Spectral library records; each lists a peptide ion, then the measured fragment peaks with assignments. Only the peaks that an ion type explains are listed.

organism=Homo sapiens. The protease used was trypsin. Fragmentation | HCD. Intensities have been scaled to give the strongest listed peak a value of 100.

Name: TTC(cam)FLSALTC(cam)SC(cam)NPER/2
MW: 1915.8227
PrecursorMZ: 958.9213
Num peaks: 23
120.081 41 imm. F
133.043 95 imm. C(cam)
173.128 9 int(LS-28)
175.119 41 y1
185.092 10 b2-18
201.123 15 int(LS)
215.140 13 int(LT)
262.087 10 int(TC(cam))
280.113 15 int(C(cam)F-28)
308.106 36 int(C(cam)F)
345.122 30 b3-18
363.133 14 b3
384.190 12 y3-17
401.214 29 y3
421.193 12 int(C(cam)FL)
515.252 10 y4
762.319 23 y6
922.353 26 y7
1023.401 71 y8
1136.472 64 y9
1207.522 50 y10
1294.554 100 y11
1407.621 28 y12
Confidence: firm

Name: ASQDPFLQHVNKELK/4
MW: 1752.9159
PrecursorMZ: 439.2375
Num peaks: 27
101.071 18 imm. Q
110.072 20 imm. H
120.081 100 imm. F
129.102 27 y1-18
130.086 10 y1-17
131.081 18 a2
147.113 17 y1
159.076 12 b2
216.098 11 int(SQ)
217.133 12 int(PF-28)
244.092 10 int(QD)
245.129 13 int(PF)
260.196 21 y2
331.124 7 int(SQD)
402.162 8 b4
434.255 13 y7^2+
451.593 13 y11^3+
489.278 9 y8-18^2+
489.776 20 y8-17^2+
498.290 19 y8^2+
554.827 24 y9^2+
628.363 14 y10^2+
628.863 17 y10^2+ isotope
631.381 7 y5
676.886 25 y11^2+
730.446 10 y6
867.503 13 y7
Confidence: firm

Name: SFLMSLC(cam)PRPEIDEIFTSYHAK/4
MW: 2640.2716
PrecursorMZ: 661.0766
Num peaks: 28
104.053 6 imm. M
110.072 9 imm. H
120.081 36 imm. F
133.043 6 imm. C(cam)
136.076 4 imm. Y
207.113 100 a2
217.137 18 int(LM-28)
218.152 4 y2
219.080 4 int(MS)
235.107 45 b2
245.131 7 int(LM)
314.153 7 int(LMS-18)
332.163 5 int(LMS)
348.191 13 b3
355.209 9 y3
518.273 4 y4
605.304 11 y5
706.352 23 y6
853.419 30 y7
901.958 16 y15^2+
902.457 21 y15^2+ isotope
966.509 6 y8
973.463 4 y16-17^2+
981.972 10 y16^2+
982.473 14 y16^2+ isotope
1038.516 5 y17^2+
1039.014 7 y17^2+ isotope
1082.031 23 y18^2+
Confidence: firm

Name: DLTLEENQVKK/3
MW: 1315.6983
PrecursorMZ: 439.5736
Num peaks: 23
101.071 5 imm. Q
102.055 5 imm. E
129.102 17 y1-18
130.086 7 y1-17
147.112 12 y1
187.144 65 int(LT-28)
197.128 4 int(LT-18)
201.123 100 a2
215.139 19 int(LT)
229.118 16 b2
243.109 3 int(NQ)
243.133 5 int(LE)
275.207 7 y2
372.150 3 int(ENQ)
374.275 5 y3
428.728 7 y7-18^2+
437.734 6 y7^2+
494.275 10 y8^2+
535.790 3 y9-18^2+
544.799 13 y9^2+
616.378 7 y5
745.419 12 y6
874.461 26 y7
Confidence: firm